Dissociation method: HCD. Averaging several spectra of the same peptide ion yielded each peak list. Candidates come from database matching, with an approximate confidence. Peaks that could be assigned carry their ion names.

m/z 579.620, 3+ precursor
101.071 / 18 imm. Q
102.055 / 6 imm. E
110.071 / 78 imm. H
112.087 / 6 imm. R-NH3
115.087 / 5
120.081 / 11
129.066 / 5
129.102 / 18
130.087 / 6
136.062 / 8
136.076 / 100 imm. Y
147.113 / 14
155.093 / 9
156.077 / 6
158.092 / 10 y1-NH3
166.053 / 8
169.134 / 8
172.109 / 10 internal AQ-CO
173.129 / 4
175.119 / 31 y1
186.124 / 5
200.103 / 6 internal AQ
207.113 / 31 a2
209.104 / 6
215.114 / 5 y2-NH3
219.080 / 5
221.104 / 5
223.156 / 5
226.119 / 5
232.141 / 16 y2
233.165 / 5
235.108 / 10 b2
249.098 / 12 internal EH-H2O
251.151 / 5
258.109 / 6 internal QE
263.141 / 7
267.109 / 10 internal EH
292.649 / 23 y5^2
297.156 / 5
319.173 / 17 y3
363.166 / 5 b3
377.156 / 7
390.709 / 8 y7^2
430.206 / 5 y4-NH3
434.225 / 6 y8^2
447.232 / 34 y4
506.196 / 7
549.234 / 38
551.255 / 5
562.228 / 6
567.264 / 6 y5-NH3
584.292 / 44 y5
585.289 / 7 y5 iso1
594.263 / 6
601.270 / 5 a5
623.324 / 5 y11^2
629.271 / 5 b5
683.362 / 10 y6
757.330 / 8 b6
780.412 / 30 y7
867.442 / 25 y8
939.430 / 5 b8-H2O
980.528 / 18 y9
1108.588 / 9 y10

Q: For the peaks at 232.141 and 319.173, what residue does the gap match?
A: The gap equals 87.032 and corresponds to serine (S), which has a residue mass of 87.032.

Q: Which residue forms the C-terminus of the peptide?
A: The residue is arginine (R).

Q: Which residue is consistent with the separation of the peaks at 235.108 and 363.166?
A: The residue matching the gap of 128.058 is glutamine (Q), residue mass 128.059.

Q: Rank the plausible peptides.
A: YAQEHN(+14.02)LSPVHQSGR
Confidence: firm, 99%
Other contenders: none found

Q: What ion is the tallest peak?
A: At m/z 136.076 the ion is imm. Y, which denotes the immonium ion of tyrosine.

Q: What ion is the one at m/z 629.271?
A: It is b5 at m/z 629.271: the first 5 residues (YAQEH), charge 1+.

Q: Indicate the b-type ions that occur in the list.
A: b2, b3, b5 and b6.